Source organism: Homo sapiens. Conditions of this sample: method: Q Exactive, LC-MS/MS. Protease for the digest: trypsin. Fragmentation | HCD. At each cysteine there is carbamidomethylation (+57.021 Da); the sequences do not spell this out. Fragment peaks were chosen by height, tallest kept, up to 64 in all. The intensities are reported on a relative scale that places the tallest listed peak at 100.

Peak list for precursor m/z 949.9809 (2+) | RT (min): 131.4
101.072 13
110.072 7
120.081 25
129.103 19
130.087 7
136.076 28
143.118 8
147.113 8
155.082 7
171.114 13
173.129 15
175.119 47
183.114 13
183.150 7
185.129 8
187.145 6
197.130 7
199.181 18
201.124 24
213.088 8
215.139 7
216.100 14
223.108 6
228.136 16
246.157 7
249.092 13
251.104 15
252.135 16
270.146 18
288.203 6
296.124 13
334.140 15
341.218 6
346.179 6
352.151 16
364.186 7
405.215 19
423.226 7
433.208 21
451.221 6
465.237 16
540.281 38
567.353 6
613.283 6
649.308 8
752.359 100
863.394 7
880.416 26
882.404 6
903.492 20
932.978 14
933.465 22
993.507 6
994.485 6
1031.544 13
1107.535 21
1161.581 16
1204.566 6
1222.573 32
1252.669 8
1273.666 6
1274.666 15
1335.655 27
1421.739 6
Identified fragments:
y1 +R 175.12
y4 +TTY 540.28
y6 +PD 752.36
y7 +Q 880.42
y8 +L 993.51
y9 +N 1107.54
y10 +N[Deamidated] 1222.57
y11 +I 1335.66
b2 +VT 201.12
b4 +SY 451.22
y7-NH3 863.39
y10-H2O 1204.57
b2-H2O 183.11
b3-H2O 270.15
b4-H2O 433.21
a2 173.13
a4 423.23
int PD 213.09
int SY-CO 223.11
int NL 228.14
int SY 251.10
int TSY-H2O 334.14
int SYI-H2O 346.18
int TSY 352.15
int SYI 364.19
int TSYI 465.24
imm(Q) 101.07
imm(Y) 136.08
Candidate: VTSYIIN[Deamidated]NLQPDTTYR
P(correct): 95%
Molecular formula: C84H131N21O29 | Mass error: +2.7 ppm | Matched intensity: 59% | Cleavages seen: 10 of 15 | From protein: Fibronectin type-III domain-containing protein 3A (FNDC3A, Q9Y2H6) | Taxon: Homo sapiens | Neutral mass: 1897.947 Da